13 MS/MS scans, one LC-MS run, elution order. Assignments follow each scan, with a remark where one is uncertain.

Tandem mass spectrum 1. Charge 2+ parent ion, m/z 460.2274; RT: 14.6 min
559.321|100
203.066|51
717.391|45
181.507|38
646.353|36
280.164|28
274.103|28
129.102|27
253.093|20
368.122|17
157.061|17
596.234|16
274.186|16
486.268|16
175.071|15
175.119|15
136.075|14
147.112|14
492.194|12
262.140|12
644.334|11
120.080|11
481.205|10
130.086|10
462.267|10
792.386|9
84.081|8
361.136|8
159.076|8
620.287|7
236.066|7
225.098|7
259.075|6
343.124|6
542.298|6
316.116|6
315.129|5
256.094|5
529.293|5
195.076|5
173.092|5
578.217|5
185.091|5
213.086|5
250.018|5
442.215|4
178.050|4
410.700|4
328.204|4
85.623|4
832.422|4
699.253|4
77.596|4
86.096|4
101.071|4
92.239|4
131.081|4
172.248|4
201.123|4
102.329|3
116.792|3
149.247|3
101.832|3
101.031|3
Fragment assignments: {"y1 +R": 175.119, "y4 +SSI": 462.267, "y5 +P": 559.321, "y5++": 280.164, "y6 +S": 646.353, "y7 +A": 717.391, "y8 +D": 832.422, "b2 +SD": 203.066, "b3 +A": 274.103, "b4 +S": 361.136, "y5-NH3": 542.298, "b3-H2O": 256.094, "b4-H2O": 343.124, "a2": 175.071, "AS-CO internal": 131.081, "AS internal": 159.076, "SP internal": 185.091, "SI internal": 201.123, "imm. L/I": 86.096}
Suggested sequence: SDASPSSIR
How sure: confident, 99%
Also possible: n/a

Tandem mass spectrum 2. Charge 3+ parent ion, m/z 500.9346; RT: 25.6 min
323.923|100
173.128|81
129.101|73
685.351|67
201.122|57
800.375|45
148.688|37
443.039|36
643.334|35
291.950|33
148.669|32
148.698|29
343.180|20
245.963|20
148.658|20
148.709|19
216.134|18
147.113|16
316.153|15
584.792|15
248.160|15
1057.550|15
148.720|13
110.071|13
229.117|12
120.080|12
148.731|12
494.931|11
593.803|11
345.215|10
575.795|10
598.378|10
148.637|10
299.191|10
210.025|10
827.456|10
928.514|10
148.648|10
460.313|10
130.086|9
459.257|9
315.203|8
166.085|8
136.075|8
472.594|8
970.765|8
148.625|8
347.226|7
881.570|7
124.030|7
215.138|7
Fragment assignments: {"y1 +K": 147.113, "y2 +T": 248.160, "y3 +V": 347.226, "y4 +L": 460.313, "y5++ +H": 299.191, "y7 +TE": 827.456, "y8 +T": 928.514, "y9 +E": 1057.550, "y10++ +E": 593.803, "y11++ +V": 643.334, "b2 +SK": 216.134, "b3 +V": 315.203, "y1-H2O": 129.101, "y1-NH3": 130.086, "y10-H2O++": 584.792, "prec-H2O+++": 494.931, "imm. H": 110.071}
Suggested sequence: SKVEETTEHLVTK
How sure: confident, 99%
Also possible: n/a

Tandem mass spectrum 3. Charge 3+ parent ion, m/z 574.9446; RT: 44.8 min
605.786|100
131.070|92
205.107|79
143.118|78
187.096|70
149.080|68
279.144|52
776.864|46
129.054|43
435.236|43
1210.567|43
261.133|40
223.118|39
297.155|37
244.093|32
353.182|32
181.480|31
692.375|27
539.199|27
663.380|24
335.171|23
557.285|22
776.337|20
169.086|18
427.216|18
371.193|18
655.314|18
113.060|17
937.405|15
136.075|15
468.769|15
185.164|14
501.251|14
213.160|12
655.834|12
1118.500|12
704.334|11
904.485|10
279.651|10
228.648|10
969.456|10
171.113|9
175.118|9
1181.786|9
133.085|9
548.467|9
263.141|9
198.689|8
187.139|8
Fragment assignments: {"y1 +R": 175.118, "y3 +PY": 435.236, "y6 +GPD": 704.334, "y8 +HQ": 969.456, "y11 +PGS": 1210.567, "y11++": 605.786, "y12++ +V": 655.314, "y15++ +GGE": 776.864, "b2 +GL": 171.113, "b11-H2O++": 501.251, "a2": 143.118, "GGE internal": 244.093, "imm. Y": 136.075}
Suggested sequence: GLGGEVPGSHQGPDPYR
How sure: probable, 90%
Also possible: n/a

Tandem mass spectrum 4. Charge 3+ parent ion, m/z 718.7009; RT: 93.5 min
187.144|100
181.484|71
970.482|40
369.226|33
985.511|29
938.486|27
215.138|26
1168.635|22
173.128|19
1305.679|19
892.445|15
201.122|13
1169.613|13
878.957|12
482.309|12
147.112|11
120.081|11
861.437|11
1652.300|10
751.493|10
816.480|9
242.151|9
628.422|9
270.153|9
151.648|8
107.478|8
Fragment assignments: {"y3 +PPR": 369.226, "y4 +L": 482.309, "y7 +GLV": 751.493, "y11": 1168.635, "y12 +H": 1305.679, "y16++": 892.445, "y18++ +GV": 970.482, "b2 +TI": 215.138, "y18-CH4SO++": 938.486, "a2": 187.144}
Suggested sequence: TIGVM[Oxidation]TMVHGDNMGLVLPPR
How sure: possible, 50%
Also possible: TIGVMTM[Oxidation]VHGDNMGLVLPPR (unlikely, 35%)

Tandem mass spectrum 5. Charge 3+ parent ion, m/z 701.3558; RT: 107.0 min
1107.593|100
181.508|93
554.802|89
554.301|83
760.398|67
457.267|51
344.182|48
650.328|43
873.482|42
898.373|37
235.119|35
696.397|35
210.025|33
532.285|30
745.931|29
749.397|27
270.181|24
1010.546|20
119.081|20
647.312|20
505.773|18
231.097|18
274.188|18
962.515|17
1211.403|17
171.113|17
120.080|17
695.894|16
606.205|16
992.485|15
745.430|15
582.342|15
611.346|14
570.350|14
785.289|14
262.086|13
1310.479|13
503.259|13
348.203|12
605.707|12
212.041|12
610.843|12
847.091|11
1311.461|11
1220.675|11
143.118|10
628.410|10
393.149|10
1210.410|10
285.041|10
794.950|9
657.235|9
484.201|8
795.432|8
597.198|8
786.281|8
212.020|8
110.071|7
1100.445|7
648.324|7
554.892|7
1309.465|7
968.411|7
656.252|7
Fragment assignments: {"y2 +VR": 274.188, "y8": 1010.546, "y8++": 505.773, "y9 +P": 1107.593, "y9++": 554.301, "y10 +I": 1220.675, "y10++": 610.843, "imm. H": 110.071, "imm. F": 120.080, "y9++ isotope": 554.802, "y10++ isotope": 611.346}
Suggested sequence: QLC[Carbamidomethyl]EFFGIPM[Oxidation]EILPHVR
How sure: possible, 55%
Also possible: n/a

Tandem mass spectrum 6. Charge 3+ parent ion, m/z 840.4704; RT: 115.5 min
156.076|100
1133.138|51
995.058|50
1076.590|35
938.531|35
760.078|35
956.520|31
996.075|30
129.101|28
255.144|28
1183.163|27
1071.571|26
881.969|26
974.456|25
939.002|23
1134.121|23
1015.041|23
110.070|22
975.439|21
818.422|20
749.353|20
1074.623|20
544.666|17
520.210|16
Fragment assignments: {"y1 +H": 156.076, "y2 +V": 255.144, "y20+++": 760.078, "b16++": 881.969, "b18++ +II": 995.058, "b19++ +Y": 1076.590, "b20++ +L": 1133.138, "imm. H": 110.070}
Suggested sequence: KIHLTENGIRVDIGDTIIYLVH
How sure: probable, 90%
Also possible: n/a

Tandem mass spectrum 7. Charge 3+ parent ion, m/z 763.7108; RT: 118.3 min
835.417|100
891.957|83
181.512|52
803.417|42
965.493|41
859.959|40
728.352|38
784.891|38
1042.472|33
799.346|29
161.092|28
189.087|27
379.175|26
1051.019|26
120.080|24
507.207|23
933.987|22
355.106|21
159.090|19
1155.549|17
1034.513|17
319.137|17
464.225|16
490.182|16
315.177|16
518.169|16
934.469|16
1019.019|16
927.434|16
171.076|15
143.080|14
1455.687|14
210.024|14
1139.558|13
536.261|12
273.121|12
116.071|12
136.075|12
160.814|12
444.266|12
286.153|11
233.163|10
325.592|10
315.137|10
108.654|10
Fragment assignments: {"y3 +GM[Oxidation]R": 379.175, "y7": 799.346, "y8 +K": 927.434, "y8++": 464.225, "y9 +D": 1042.472, "y10 +I": 1155.549, "y13 +TQA": 1455.687, "y13++": 728.352, "y14++ +L": 784.891, "y15++ +T": 835.417, "y16++ +L": 891.957, "y17++ +F": 965.493, "y19++ +GN": 1051.019, "b2 +ST": 189.087, "y3-CH4SO": 315.177, "y15-CH4SO++": 803.417, "y16-CH4SO++": 859.959, "y19-CH4SO++": 1019.019, "b2-H2O": 171.076, "a2": 161.092, "TGN internal": 273.121, "imm. F": 120.080}
Suggested sequence: STGNFLTLTQAIDKFSADGM[Oxidation]R
How sure: confident, 99%
Also possible: n/a

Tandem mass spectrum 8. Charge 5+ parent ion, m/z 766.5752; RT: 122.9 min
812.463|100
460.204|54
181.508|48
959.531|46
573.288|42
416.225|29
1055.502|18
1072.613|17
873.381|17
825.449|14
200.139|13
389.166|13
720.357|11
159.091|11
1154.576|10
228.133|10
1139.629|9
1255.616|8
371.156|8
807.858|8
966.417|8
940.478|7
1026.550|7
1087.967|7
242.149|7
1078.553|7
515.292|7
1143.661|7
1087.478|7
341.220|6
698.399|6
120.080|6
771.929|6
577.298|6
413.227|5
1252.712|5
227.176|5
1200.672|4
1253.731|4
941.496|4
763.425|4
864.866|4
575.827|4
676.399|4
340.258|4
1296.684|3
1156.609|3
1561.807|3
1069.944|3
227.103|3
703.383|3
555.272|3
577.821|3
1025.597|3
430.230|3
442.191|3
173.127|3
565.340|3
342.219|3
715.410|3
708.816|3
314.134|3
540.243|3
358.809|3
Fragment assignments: {"y13++": 807.858, "y14++ +M": 873.381, "y15++ +W": 966.417, "y17++ +NQ": 1087.478, "b2 +IQ": 242.149, "b6": 703.383, "b13++": 698.399, "b14++ +F": 771.929, "y14-NH3++": 864.866, "b11-H2O++": 575.827, "b14-NH3++": 763.425, "b20-NH3++": 1156.609, "imm. F": 120.080, "imm. W": 159.091}
Suggested sequence: IQLPHNPGPITVQFINQWMNDTDC[Carbamidomethyl]FLGHHDRK
How sure: probable, 90%
Also possible: n/a

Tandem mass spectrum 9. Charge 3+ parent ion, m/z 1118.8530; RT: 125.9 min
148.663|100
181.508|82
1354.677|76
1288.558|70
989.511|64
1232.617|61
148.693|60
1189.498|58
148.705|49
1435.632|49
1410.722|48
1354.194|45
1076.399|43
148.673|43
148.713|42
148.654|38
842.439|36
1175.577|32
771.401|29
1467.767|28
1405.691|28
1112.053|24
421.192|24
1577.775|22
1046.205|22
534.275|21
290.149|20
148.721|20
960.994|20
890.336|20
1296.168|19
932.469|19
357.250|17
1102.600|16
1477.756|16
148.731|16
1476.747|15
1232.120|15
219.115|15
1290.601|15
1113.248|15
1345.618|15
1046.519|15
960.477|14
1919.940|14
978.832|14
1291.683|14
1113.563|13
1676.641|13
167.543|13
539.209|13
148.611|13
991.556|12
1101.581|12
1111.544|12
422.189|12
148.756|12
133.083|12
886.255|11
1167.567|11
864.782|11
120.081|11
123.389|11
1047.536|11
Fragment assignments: {"y3 +PLK": 357.250, "y7": 771.401, "y8 +A": 842.439, "y9 +F": 989.511, "y10 +I": 1102.600, "y13 +DTS": 1405.691, "y14 +A": 1476.747, "y15 +T": 1577.775, "y19": 1919.940, "y19++": 960.477, "b7": 890.336, "b9 +AD": 1076.399, "b10 +L": 1189.498, "b11 +V": 1288.558, "b12 +F": 1435.632, "imm. F": 120.081, "y14 isotope": 1477.756}
Suggested sequence: MYHDDDLADLVFPSSATADTSIFAGQNDPLK
How sure: probable, 90%
Also possible: n/a

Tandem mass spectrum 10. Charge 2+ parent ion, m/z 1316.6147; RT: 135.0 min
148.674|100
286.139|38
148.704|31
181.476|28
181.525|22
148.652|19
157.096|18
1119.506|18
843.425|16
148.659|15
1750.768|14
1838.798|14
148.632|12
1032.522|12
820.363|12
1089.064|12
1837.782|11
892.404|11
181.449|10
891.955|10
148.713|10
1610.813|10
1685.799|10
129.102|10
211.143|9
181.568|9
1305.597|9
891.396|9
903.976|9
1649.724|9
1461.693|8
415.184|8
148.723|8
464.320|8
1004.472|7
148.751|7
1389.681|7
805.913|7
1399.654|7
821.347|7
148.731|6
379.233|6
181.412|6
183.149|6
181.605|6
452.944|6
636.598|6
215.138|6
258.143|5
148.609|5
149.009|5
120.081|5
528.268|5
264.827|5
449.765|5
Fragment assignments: {"y7": 820.363, "y8 +A": 891.396, "y9 +I": 1004.472, "y10 +D": 1119.506, "y11 +W": 1305.597, "y14 +ETN": 1649.724, "y15 +T": 1750.768, "y16 +S": 1837.782, "b2 +GV": 157.096, "b3 +E": 286.139, "b5 +IE": 528.268, "a2": 129.102, "a3": 258.143, "imm. F": 120.081, "y16 isotope": 1838.798}
Suggested sequence: GVEIEGPLSTETNWDIAHMISGFE
How sure: probable, 90%
Also possible: n/a

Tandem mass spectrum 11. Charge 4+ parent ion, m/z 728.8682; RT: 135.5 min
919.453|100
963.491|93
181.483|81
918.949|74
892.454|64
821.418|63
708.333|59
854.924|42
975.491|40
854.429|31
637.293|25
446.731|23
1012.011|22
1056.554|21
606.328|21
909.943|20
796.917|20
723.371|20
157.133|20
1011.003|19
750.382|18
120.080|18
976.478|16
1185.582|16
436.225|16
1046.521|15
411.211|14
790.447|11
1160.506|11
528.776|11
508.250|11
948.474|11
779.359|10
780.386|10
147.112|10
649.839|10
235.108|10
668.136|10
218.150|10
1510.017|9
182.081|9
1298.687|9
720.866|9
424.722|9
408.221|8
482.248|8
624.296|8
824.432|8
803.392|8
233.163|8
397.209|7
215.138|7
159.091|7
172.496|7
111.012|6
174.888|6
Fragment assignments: {"y1 +K": 147.112, "y2 +A": 218.150, "y4 +SM": 436.225, "y6 +GI": 606.328, "y8 +AL": 790.447, "y10 +HE": 1056.554, "y10++": 528.776, "y11 +E": 1185.582, "y12 +L": 1298.687, "y12++": 649.839, "y13++ +F": 723.371, "y14++ +F": 796.917, "y15++ +D": 854.429, "y16++ +E": 918.949, "y17++ +I": 975.491, "y18++ +A": 1011.003, "y19++ +A": 1046.521, "b5": 508.250, "b6 +E": 637.293, "b7 +A": 708.333, "b8 +L": 821.418, "b8++": 411.211, "b9 +A": 892.454, "b9++": 446.731, "b10 +A": 963.491, "b10++": 482.248, "y16-H2O++": 909.943, "b8-H2O": 803.392, "imm. F": 120.080, "y15++ isotope": 854.924, "y16++ isotope": 919.453}
Suggested sequence: AADHLEALAAIEDFFLEHEALGISMAK
How sure: confident, 99%
Also possible: n/a

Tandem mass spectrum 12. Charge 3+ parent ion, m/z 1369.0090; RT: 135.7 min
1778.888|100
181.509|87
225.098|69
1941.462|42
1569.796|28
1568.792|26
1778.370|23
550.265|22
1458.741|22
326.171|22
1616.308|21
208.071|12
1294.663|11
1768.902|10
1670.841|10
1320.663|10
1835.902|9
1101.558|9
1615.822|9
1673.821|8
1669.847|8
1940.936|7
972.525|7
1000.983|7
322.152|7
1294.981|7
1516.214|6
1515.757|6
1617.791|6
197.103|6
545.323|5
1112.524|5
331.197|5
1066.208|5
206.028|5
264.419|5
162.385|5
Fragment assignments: {"y9": 972.525, "y10 +E": 1101.558, "y14": 1568.792, "y15 +T": 1669.847, "y16 +V": 1768.902, "y27++": 1515.757, "y29++ +TV": 1615.822, "y32++ +PID": 1778.370, "y33++ +D": 1835.902, "y35++ +PL": 1940.936, "b2 +SH": 225.098, "b3 +P": 322.152, "b5 +LD": 550.265, "b20++": 1112.524, "a2": 197.103, "PLD internal": 326.171, "y14 isotope": 1569.796, "y15 isotope": 1670.841}
Suggested sequence: SHPLDPIDTVDFEREC[Carbamidomethyl]GVGVIVTPEQIEEAVEAAINR
How sure: probable, 90%
Also possible: n/a

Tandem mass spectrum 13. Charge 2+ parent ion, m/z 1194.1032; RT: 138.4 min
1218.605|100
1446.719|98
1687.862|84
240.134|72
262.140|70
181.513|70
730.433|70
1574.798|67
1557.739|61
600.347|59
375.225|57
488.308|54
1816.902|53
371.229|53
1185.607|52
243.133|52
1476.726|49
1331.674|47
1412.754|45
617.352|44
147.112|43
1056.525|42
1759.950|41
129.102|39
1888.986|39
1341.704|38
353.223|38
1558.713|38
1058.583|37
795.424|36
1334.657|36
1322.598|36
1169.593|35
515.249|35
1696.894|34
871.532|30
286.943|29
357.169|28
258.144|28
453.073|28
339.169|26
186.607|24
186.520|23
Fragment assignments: {"y1 +K": 147.112, "y2 +D": 262.140, "y3 +L": 375.225, "y4 +L": 488.308, "y5 +E": 617.352, "y6 +L": 730.433, "y9 +NDV": 1058.583, "y10 +C[Carbamidomethyl]": 1218.605, "y11 +I": 1331.674, "y12 +D": 1446.719, "y13 +Q": 1574.798, "y14 +L": 1687.862, "y15 +E": 1816.902, "b2 +EK": 258.144, "b3 +I": 371.229, "b9": 1056.525, "b10 +I": 1169.593, "b13 +C[Carbamidomethyl]ND": 1558.713, "y1-H2O": 129.102, "y13-NH3": 1557.739, "b2-H2O": 240.134, "b3-H2O": 353.223, "b7-H2O": 795.424, "prec-NH3++": 1185.607, "IE internal": 243.133}
Suggested sequence: EKIEAELQDIC[Carbamidomethyl]NDVLELLDK
How sure: confident, 99%
Also possible: n/a

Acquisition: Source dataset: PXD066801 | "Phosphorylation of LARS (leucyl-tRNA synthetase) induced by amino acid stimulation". Taxonomy: Homo sapiens. The peptides result from digestion with trypsin. Analysis was carried out on Orbitrap Eclipse.